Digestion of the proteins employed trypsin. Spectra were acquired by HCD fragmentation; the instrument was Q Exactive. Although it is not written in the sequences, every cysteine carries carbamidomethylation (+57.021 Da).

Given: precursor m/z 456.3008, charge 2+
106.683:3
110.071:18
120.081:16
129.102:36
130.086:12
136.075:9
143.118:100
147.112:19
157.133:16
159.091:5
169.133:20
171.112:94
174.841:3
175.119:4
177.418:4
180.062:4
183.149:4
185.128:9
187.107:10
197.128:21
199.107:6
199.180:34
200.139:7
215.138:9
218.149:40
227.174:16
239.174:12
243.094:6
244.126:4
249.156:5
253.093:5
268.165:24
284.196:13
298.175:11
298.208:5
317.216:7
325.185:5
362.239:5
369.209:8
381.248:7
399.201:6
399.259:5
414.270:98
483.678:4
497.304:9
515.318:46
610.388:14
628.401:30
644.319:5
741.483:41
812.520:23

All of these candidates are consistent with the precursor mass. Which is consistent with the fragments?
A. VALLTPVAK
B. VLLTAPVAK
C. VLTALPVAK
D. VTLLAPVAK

Best fit: A

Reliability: secure, 99%
Assignments: {"y1-H2O": 129.102, "y1-NH3": 130.086, "a2": 143.118, "y1": 147.112, "internal AL-CO": 157.133, "internal PV-CO": 169.133, "b2": 171.112, "internal AL": 185.128, "internal PV": 197.128, "internal TP": 199.107, "internal LL-CO": 199.180, "y2-H2O": 200.139, "internal LT": 215.138, "y2": 218.149, "internal LL": 227.174, "y5-H2O 2+": 249.156, "internal PVA": 268.165, "b3": 284.196, "internal TPV": 298.175, "y3": 317.216, "y7-H2O 2+": 362.239, "internal TPVA": 369.209, "internal ALLT": 399.259, "y4": 414.270, "y5-H2O": 497.304, "y5": 515.318, "y6-H2O": 610.388, "y6": 628.401, "y7": 741.483, "y8": 812.520}